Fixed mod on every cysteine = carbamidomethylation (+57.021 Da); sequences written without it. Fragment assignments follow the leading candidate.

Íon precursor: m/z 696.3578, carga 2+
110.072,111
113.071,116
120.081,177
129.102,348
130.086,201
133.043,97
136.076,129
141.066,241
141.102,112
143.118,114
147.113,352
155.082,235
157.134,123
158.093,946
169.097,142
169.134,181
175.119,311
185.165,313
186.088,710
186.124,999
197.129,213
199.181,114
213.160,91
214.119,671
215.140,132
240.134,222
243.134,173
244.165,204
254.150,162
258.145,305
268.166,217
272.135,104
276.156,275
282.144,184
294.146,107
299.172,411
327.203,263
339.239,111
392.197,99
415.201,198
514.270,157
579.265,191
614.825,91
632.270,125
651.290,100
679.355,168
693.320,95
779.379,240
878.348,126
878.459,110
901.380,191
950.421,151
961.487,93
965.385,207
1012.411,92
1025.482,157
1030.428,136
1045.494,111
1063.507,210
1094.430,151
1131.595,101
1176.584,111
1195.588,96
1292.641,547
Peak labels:
m/z 147.113: y1
m/z 276.156: y2
m/z 579.265: y5
m/z 779.379: y7
m/z 1025.482: y9
m/z 1195.588: y11
m/z 1292.641: y12
m/z 197.129: b2
m/z 254.150: b3
m/z 514.270: b5
m/z 129.102: y1-H2O
m/z 130.086: y1-NH3
m/z 258.145: y2-H2O
m/z 961.487: y9-CH4SO
m/z 1131.595: y11-CH4SO
m/z 169.134: a2
m/z 268.166: int. PGL
m/z 415.201: int. PGLM[Oxidation]
Call: VPGLM[Oxidation]VTVSTDEK
Match probability: 99%
Modifications: oxidation on M5
Molecular formula: C59H102N14O22S
Calculated mass: 1390.7014 Da
Explained intensity: 29%
Bonds covered: 9 of 12
Order taken from the database: T7-V8, S9-D11

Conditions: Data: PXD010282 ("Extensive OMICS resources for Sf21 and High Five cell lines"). Species in the dataset: Spodoptera frugiperda and Trichoplusia ni. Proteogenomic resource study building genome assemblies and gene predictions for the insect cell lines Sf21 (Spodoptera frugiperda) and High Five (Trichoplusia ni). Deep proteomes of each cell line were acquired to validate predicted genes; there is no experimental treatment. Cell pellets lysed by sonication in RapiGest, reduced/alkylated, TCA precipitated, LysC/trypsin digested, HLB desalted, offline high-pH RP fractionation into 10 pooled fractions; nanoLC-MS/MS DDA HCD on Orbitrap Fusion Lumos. The proteins underwent trypsin digestion. Note that fragments of known charge are reported as if singly charged.